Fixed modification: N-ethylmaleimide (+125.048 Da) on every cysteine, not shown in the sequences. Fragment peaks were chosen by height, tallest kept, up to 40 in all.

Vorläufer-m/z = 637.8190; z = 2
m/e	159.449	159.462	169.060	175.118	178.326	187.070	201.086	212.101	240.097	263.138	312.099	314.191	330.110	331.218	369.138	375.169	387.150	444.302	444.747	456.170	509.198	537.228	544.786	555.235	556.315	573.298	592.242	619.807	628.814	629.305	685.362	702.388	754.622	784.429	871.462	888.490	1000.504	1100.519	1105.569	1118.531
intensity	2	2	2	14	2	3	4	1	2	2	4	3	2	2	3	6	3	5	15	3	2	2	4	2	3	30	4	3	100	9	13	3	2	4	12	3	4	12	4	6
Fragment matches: y1 = 175.12; y2 = 331.22; y3 = 444.30; y5 = 702.39; y7 = 888.49; y7^2 = 444.75; y9^2 = 544.79; y10^2 = 573.30; b2 = 187.07; b4 = 387.15; b10 = 1100.52; y2-17 = 314.19; y4-17 = 556.32; y5-17 = 685.36; y6-17 = 784.43; y7-17 = 871.46; y8-17 = 1000.50; b2-18 = 169.06; b3-18 = 240.10; b4-18 = 369.14; b5-18 = 456.17; b6-18 = 555.24; prec-18^2 = 628.81; prec-17^2 = 629.31; int. AE = 201.09
Sequence: EGAESVEEIRR (almost certain, 99%)
Mods: none
Molecular formula: C51H87N17O21
Mass error: -2.2 ppm
Explained intensity: 85%
Backbone bonds with an ion: 7 of 10

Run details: Species listed for the study: Yarrowia lipolytica and Rhodotorula toruloides. Sample details: strain: IFO0880; material: cells; method: label-free data-dependent acquisition, Orbitrap Fusion Lumos. Proteolytic enzyme: trypsin. MS2 fragmentation method: HCD.